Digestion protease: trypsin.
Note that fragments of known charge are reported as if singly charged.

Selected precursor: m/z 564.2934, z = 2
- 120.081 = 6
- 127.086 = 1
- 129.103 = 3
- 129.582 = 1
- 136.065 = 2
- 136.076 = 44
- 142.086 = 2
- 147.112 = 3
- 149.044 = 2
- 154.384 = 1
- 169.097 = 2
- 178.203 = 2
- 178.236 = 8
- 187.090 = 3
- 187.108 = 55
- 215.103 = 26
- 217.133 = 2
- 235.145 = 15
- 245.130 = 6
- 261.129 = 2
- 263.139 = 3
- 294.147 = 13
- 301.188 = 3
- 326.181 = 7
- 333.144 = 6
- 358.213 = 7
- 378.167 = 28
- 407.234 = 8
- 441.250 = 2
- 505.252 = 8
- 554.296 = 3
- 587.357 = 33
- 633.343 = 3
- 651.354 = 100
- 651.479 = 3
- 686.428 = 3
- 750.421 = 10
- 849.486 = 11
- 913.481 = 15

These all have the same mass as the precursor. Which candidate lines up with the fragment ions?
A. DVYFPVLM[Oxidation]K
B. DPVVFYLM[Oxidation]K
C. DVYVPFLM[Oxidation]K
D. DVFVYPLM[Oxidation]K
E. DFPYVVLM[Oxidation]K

The answer is C, DVYVPFLM[Oxidation]K.

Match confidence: 99%
Interpreted peaks: Imm-F 120.08; y1-H2O 129.10; Imm-Y 136.08; y1 147.11; a2 187.11; b2 215.10; int. PF-CO 217.13; int. VY-CO 235.15; int. PF 245.13; int. LM[Oxidation] 261.13; int. VY 263.14; y2 294.15; y5^2+ 326.18; int. PFL 358.21; b3 378.17; y3 407.23; int. PFLM[Oxidation] 505.25; y4 554.30; y5-CH4SO 587.36; y5 651.35; y6-CH4SO 686.43; y6 750.42; y7-CH4SO 849.49; y7 913.48